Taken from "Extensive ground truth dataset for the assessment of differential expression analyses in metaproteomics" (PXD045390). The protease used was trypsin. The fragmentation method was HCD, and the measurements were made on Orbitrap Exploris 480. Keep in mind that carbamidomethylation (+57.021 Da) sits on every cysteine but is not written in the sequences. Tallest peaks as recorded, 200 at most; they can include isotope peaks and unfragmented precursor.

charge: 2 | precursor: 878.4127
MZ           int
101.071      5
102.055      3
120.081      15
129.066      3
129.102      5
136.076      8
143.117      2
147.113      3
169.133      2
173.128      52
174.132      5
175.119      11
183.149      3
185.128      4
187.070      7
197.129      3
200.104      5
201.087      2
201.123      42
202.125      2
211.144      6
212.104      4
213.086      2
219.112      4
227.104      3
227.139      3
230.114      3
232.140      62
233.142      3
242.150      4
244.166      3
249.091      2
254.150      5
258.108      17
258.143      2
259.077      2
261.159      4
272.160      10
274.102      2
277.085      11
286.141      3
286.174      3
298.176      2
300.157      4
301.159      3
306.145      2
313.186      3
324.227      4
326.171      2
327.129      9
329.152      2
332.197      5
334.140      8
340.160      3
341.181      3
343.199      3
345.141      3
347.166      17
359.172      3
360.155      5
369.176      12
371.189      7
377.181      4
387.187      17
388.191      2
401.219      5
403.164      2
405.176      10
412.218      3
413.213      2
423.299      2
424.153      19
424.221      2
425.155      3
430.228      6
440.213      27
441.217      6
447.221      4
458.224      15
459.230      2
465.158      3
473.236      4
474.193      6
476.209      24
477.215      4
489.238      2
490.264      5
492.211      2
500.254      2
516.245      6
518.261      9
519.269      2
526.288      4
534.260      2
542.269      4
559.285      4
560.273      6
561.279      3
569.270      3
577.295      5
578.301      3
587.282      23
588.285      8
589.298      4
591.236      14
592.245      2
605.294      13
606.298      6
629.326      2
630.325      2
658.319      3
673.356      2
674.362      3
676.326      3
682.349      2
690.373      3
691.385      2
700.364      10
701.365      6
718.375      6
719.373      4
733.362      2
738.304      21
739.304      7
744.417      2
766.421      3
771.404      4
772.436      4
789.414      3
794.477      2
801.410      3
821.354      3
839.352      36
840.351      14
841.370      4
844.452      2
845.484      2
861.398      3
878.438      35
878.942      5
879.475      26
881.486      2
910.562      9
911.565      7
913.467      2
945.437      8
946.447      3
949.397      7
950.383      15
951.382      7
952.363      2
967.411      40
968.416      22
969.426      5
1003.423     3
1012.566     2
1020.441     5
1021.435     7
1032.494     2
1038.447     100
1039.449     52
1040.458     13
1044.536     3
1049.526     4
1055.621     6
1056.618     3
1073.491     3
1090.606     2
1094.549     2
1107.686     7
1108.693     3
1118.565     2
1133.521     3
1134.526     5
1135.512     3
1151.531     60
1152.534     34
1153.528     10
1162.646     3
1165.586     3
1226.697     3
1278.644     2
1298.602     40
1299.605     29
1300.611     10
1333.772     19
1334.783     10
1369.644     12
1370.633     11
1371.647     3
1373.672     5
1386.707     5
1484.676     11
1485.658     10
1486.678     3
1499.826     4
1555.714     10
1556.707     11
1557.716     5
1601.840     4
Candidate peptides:
- SIADAFLAQTFDEN[+0.9840]GR [99%]
Formula: C76H114N20O28 | Theoretical neutral mass: 1754.8111 Da | Matched intensity: 68% | Cleavages seen: 14 of 15 | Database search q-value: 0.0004 | Measured neutral mass: 1754.811 Da
Ion assignments:
1038.447  y(9)+
232.140  y(2)+
1151.531  y(10)+
173.128  a(2)+
1039.449  y(9)+ isotope
201.123  b(2)+
967.411  y(8)+
1298.602  y(11)+
839.352  y(7)+
1152.534  y(10)+ isotope
1299.605  y(11)+ isotope
440.213  b(5)-H2O+
476.209  y(4)+
587.282  b(6)-H2O+
968.416  y(8)+ isotope
738.304  y(6)+
258.108  int(ADA)
387.187  b(4)+
347.166  y(3)+
950.383  y(8)-NH3+
120.081  imm F
458.224  b(5)+
591.236  y(5)+
840.351  y(7)+ isotope
605.294  b(6)+
1040.458  y(9)+ 2nd isotope
1369.644  y(12)+
369.176  b(4)-H2O+
175.119  y(1)+
1556.707  y(14)+ isotope
1484.676  y(13)+
272.160  b(3)+
1153.528  y(10)+ 2nd isotope
1555.714  y(14)+
1300.611  y(11)+ 2nd isotope
405.176  int(ADAF)
700.364  b(7)-H2O+
588.285  b(6)-H2O+ isotope
334.140  int(DAF)
949.397  y(8)-H2O+
187.070  int(AD)
739.304  y(6)+ isotope
951.382  y(8)-NH3+ isotope
430.228  a(5)+
718.375  b(7)+
701.365  b(7)-H2O+ isotope
606.298  b(6)+ isotope
441.217  b(5)-H2O+ isotope
1020.441  y(9)-H2O+
254.150  b(3)-H2O+
577.295  a(6)+
332.197  int(AFL)
101.071  imm Q
200.104  int(AQ)
969.426  y(8)+ 2nd isotope
1557.716  y(14)+ 2nd isotope
174.132  a(2)+ isotope
300.157  int(IAD)
447.221  int(DAFL)
477.215  y(4)+ isotope
771.404  b(8)-H2O+
377.181  int(QTF)
261.159  int(FL)
719.373  b(7)+ isotope
185.128  int(IA)
212.104  int(QT-H2O)
219.112  int(AF)
233.142  y(2)+ isotope
244.166  a(3)+
230.114  int(QT)
1133.521  y(10)-H2O+
313.186  int(LAQ)
789.414  b(8)+
578.301  a(6)+ isotope
1165.586  b(11)+
359.172  int(QTF-H2O)
102.055  imm E
388.191  b(4)+ isotope
202.125  b(2)+ isotope
459.230  b(5)+ isotope
492.211  int(QTFD)
592.245  y(5)+ isotope